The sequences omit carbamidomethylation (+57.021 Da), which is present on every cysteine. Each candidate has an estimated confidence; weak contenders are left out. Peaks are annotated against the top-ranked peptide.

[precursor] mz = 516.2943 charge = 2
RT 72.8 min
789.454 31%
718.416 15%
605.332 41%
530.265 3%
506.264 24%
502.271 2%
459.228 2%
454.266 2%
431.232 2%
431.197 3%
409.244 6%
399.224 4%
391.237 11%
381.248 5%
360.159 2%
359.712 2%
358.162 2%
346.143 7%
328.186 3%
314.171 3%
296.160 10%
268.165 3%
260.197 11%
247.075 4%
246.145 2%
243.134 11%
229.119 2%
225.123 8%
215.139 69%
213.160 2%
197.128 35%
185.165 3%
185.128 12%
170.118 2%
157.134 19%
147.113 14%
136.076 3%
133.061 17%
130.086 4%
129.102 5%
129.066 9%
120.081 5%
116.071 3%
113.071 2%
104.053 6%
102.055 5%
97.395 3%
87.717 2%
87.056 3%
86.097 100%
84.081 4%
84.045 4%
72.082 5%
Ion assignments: 147.11 = y1+ +K | 260.20 = y2+ +L | 391.24 = y3+ +M | 506.26 = y4+ +D | 605.33 = y5+ +V | 718.42 = y6+ +L | 359.71 = y6++ | 789.45 = y7+ +A | 243.13 = b2+ +EI | 314.17 = b3+ +A | 129.10 = y1-H2O+ | 130.09 = y1-NH3+ | 225.12 = b2-H2O+ | 296.16 = b3-H2O+ | 409.24 = b4-H2O+ | 102.06 = a1+ | 215.14 = a2+ | 157.13 = int IA-CO | 185.13 = int IA | 185.17 = int LV-CO | 213.16 = int LV | 247.08 = int DM | 328.19 = int LVD | 346.14 = int VDM | 360.16 = int DML | 399.22 = int ALVD | 459.23 = int LVDM | 72.08 = immonium V | 84.05 = immonium E-H2O | 84.08 = immonium K-NH3 | 86.10 = immonium L/I | 104.05 = immonium M
Peptide: EIALVDMLK, probability 99%
Mods: none
Elemental formula: C46H82N10O14S
Calculated monoisotopic mass: 1030.5733 Da
Precursor mass error: +0.8 ppm
Organism: Porites lobata
Measured neutral mass: 1030.574 Da
Order not shown by the fragments: E1-I2

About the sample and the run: The origin of the sample is Porites lobata. Sample conditions: material: coral fragment; extract: host S9 post-mitochondrial protein fraction, tryptic digest. Protease: trypsin. Precursors were fragmented using HCD; instrument: Q Exactive.